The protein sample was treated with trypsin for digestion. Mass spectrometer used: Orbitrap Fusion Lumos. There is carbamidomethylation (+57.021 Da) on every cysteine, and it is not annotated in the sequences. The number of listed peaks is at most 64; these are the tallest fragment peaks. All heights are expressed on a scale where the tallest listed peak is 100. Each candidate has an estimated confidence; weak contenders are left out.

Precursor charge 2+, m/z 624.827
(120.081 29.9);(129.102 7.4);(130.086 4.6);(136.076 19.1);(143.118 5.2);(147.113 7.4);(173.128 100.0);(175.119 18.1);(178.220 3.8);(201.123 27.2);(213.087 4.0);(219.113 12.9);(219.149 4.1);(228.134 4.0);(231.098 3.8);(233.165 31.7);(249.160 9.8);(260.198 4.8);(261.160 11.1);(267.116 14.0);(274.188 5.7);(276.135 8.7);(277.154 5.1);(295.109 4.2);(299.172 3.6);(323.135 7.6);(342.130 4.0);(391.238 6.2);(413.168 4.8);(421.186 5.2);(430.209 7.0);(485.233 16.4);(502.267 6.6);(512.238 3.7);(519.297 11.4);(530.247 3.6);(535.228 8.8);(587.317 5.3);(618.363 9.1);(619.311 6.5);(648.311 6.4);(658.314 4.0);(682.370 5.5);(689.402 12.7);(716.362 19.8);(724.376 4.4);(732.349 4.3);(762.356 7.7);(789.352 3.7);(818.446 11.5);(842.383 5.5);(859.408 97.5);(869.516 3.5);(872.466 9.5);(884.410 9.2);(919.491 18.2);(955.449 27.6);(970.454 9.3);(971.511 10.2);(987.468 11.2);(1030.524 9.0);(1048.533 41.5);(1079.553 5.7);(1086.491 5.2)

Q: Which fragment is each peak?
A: y1 = 147.113, y2 = 260.198, y3 = 391.238, y4 = 519.297, y5 = 618.363, y6 = 689.402, y7 = 818.446, y8 = 919.491, y9 = 1048.533, b2 = 201.123, y1-H2O = 129.102, y1-NH3 = 130.086, y4-NH3 = 502.267, y9-H2O = 1030.524, a2 = 173.128, internal-AVQ = 299.172, internal-AVQM = 430.209

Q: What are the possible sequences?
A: TVETEAVQMLK
Certainty: high, 99%
Likely also present: LFQPNLNMDR, charge 2, m/z 624.31; its peaks: y1 = 175.119, b2 = 261.160, y3 = 421.186, y4 = 535.228, y5 = 648.311, y6 = 762.356, y7 = 859.408, y8 = 987.468